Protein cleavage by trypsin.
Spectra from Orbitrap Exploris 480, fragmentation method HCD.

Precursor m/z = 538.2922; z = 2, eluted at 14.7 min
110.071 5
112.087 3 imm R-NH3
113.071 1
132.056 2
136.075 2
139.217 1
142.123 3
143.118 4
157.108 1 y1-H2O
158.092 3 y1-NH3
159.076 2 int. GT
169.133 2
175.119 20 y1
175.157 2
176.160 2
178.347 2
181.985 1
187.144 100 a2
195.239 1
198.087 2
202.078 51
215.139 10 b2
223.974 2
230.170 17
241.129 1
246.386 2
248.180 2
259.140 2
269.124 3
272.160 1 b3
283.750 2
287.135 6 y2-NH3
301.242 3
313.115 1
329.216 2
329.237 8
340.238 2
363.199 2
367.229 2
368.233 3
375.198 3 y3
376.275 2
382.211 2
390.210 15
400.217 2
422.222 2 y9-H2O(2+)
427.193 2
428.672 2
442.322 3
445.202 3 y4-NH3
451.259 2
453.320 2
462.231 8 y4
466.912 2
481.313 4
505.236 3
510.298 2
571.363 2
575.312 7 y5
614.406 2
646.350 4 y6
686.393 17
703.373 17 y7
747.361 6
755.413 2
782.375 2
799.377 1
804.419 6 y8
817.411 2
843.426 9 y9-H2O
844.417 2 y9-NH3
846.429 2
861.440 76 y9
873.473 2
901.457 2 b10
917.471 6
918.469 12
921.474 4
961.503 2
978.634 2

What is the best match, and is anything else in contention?
TIGTGAISAER
Est. probability: 99%

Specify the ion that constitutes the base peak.
The ion a2 accounts for m/z 187.144: the first 2 residues (TI), charge 1+, minus CO.

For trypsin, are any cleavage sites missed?
None.